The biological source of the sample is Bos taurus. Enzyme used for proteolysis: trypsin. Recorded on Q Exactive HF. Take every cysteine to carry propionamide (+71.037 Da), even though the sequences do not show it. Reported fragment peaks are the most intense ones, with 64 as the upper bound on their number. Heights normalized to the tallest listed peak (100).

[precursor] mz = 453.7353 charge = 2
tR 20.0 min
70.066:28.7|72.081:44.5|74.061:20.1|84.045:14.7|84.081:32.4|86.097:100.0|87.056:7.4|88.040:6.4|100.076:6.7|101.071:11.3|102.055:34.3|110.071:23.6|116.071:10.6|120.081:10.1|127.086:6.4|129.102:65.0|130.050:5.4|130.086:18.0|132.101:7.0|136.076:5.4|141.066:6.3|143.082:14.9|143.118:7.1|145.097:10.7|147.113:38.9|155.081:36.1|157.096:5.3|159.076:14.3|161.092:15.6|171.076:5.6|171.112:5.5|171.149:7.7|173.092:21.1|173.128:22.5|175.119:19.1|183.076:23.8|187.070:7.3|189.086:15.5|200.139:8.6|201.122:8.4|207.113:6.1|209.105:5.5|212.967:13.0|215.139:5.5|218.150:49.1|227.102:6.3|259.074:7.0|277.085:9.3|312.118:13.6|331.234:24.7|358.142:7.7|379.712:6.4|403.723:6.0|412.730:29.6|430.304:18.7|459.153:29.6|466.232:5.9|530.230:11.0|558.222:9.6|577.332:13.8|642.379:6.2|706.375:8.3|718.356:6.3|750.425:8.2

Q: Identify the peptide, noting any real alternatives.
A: EAEM[Oxidation]VLAK
Conf.: 0.99
Close rivals: none

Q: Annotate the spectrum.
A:
147.113  y1
218.150  y2
331.234  y3
430.304  y4
577.332  y5
706.375  y6
129.102  y1-H2O
130.086  y1-NH3
200.139  y2-H2O
201.122  y2-NH3
642.379  y6-CH4SO
183.076  b2-H2O
312.118  b3-H2O
459.153  b4-H2O
558.222  b5-H2O
102.055  a1
173.092  a2
259.074  int EM[Oxidation]-H2O
277.085  int EM[Oxidation]
72.081  immonium V
84.045  immonium E-H2O
84.081  immonium K-NH3
86.097  immonium L/I

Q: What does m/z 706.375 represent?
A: It is y6 at m/z 706.375: the last 6 residues (EMVLAK), charge 1+.